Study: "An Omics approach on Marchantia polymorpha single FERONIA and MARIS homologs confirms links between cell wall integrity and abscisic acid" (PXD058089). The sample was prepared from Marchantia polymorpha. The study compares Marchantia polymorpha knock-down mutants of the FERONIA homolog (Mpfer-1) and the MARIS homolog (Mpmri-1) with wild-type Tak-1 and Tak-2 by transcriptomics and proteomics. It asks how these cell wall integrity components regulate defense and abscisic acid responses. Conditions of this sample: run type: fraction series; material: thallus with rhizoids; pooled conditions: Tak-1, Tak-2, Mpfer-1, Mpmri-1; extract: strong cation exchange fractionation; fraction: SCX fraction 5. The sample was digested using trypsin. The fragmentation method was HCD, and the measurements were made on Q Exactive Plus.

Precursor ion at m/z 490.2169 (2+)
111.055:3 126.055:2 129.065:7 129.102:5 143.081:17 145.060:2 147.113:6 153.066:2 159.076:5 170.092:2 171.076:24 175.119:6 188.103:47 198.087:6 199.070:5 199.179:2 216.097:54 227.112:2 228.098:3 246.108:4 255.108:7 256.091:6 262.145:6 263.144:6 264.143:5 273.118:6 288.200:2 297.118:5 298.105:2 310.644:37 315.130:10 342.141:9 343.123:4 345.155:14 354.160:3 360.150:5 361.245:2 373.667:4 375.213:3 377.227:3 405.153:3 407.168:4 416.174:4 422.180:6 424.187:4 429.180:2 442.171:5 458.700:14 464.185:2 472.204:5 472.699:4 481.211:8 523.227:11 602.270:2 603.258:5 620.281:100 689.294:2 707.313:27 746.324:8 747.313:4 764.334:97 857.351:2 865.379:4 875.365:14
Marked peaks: 175.12 -> y1 +R, 422.18 -> y3 +C[Carbamidomethyl]S, 523.23 -> y4 +T, 620.28 -> y5 +P, 310.64 -> y5++, 707.31 -> y6 +S, 354.16 -> y6++, 764.33 -> y7 +G, 865.38 -> y8 +T, 216.10 -> b2 +NT, 273.12 -> b3 +G, 360.15 -> b4 +S, 405.15 -> y3-NH3, 602.27 -> y5-H2O, 603.26 -> y5-NH3, 345.16 -> y6-H2O++, 746.32 -> y7-H2O, 747.31 -> y7-NH3, 373.67 -> y7-H2O++, 424.19 -> y8-H2O++, 198.09 -> b2-H2O, 199.07 -> b2-NH3, 255.11 -> b3-H2O, 256.09 -> b3-NH3, 342.14 -> b4-H2O, 343.12 -> b4-NH3, 188.10 -> a2, 481.21 -> precursor-H2O++, 145.06 -> int(GS), 159.08 -> int(TG), 228.10 -> int(TGS-H2O), 246.11 -> int(TGS)
Proposed peptide: NTGSPTC[Carbamidomethyl]SR
Conf.: confident, 99%
Competing matches: -
Modifications: carbamidomethylation on C7; Calculated mass: 978.4189 Da; Precursor error: +0.4 ppm; Matched intensity: 75%; Organism: Marchantia polymorpha